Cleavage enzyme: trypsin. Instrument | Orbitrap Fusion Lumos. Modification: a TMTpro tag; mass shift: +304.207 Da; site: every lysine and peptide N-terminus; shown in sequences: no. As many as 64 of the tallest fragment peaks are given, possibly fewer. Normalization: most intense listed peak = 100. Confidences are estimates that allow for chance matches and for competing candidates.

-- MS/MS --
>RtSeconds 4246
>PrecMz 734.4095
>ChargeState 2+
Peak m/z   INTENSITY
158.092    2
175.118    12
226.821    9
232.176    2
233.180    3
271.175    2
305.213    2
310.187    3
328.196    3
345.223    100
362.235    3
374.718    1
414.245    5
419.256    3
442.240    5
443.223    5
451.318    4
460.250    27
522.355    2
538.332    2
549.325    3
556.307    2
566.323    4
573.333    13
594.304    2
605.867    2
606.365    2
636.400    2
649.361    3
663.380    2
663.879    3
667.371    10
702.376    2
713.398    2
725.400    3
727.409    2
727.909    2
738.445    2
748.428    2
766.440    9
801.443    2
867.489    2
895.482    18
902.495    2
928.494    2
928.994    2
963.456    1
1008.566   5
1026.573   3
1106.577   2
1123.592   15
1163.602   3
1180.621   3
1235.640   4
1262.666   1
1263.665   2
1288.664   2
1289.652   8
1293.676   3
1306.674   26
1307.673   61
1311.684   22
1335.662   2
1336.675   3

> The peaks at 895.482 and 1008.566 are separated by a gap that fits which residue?
The gap is 113.084, which matches leucine or isoleucine (L/I), residue mass 113.084.

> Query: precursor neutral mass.
1466.804 Da, calculated as (m/z − 1.00728) × 2.

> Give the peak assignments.
y1 +R 175.118
y3 +GI 345.223
y4 +N(deam) 460.250
y5 +L 573.333
y6 +E 702.376
y7 +V 801.443
y8 +T 902.495
y10 +GF 1106.577
b1 +G 362.235
b2 +G 419.256
b3 +F 566.323
b4 +T 667.371
b5 +V 766.440
b6 +E 895.482
b7 +L 1008.566
b8 +N(deam) 1123.592
b9 +G 1180.621
y1-NH3 158.092
y2-NH3 271.175
y3-NH3 328.196
y4-H2O 442.240
y4-NH3 443.223
y5-NH3 556.307
b4-H2O 649.361
b5-H2O 748.428
a3 538.332
a5 738.445
a6 867.489
precursor-H2O++ 725.400
cleaved tag 305.213

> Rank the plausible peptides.
1. GGFTVELN(deam)GIR - 0.99

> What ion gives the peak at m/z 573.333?
m/z 573.333 is identified as y5, representing the last 5 residues (LNGIR), charge 1+.

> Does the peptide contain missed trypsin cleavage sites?
No missed sites.

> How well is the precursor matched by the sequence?
Theoretical m/z = 734.4100, thus error = -0.6 ppm.